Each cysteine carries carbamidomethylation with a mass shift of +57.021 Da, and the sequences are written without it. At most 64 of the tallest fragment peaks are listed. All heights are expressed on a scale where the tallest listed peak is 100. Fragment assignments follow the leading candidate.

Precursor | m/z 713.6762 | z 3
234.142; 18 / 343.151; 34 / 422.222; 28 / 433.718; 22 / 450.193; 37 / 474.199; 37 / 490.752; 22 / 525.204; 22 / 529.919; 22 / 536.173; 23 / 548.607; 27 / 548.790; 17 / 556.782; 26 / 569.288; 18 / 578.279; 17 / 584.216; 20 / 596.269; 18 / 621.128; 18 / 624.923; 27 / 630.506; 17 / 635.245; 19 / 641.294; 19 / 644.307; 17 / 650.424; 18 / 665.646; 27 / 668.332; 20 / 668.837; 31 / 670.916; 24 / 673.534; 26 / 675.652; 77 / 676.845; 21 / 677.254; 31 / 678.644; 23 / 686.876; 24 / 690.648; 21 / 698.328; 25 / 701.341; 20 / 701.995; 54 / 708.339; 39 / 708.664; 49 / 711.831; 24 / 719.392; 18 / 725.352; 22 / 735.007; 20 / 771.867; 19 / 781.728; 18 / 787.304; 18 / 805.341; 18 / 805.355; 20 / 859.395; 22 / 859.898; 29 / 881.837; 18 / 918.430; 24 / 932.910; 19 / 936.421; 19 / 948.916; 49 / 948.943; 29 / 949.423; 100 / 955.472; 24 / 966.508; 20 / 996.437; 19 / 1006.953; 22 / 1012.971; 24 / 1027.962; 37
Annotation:
| m/z | ion |
|---|---|
| 234.142 | y2 +SK |
| 422.222 | y4 +ST |
| 569.288 | y5 +F |
| 725.352 | y13^2 |
| 949.423 | y17^2 |
| 805.355 | b7 |
| 918.430 | b8 +L |
| 859.395 | b15^2 |
| 955.472 | y9-H2O |
| 859.898 | b15^2 M+1 |
Likeliest peptide: LKGEMMDLQ[Ammonia-loss]HGSLFFSTSK
Match probability: 0.35
Not ruled out: something unlisted (0.65)

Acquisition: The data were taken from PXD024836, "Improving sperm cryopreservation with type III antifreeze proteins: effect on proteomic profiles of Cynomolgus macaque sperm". The sample: organism: Macaca fascicularis; material: sperm. Digestion: trypsin. MS/MS acquired on timsTOF Pro.